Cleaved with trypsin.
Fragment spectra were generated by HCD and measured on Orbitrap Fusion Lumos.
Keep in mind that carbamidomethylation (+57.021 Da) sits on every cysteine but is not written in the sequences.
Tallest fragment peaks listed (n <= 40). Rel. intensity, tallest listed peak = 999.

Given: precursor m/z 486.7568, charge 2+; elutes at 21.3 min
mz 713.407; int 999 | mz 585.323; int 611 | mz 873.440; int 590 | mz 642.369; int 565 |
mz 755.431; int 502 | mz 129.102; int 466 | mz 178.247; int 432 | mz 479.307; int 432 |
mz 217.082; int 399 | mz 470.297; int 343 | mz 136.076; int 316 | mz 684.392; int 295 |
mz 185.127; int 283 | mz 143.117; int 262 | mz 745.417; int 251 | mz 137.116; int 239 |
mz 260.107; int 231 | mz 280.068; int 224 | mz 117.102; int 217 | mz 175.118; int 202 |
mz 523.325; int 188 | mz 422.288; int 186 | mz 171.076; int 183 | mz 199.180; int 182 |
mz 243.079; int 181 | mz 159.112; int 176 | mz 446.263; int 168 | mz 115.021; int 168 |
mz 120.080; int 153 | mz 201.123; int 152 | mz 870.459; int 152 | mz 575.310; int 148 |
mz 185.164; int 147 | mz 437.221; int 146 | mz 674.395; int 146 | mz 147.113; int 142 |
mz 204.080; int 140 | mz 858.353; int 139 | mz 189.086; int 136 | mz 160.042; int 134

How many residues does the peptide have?
9 residues in total.

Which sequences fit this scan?
VCAYGPGLK[+8.0142]
Conf.: high, 99%

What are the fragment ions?
422.29 y4, 479.31 y5, 642.37 y6, 713.41 y7, 873.44 y8, 437.22 y8^2, 260.11 b2, 137.12 y1-18, 136.08 immonium Y

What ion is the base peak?
The peak at m/z 713.407 is the ion y7, which here means the last 7 residues (AYGPGLK), charge 1+.

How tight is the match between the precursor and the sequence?
Theoretical m/z = 486.7568, thus error = +0.1 ppm.

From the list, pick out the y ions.
y4, y5, y6, y7 and y8.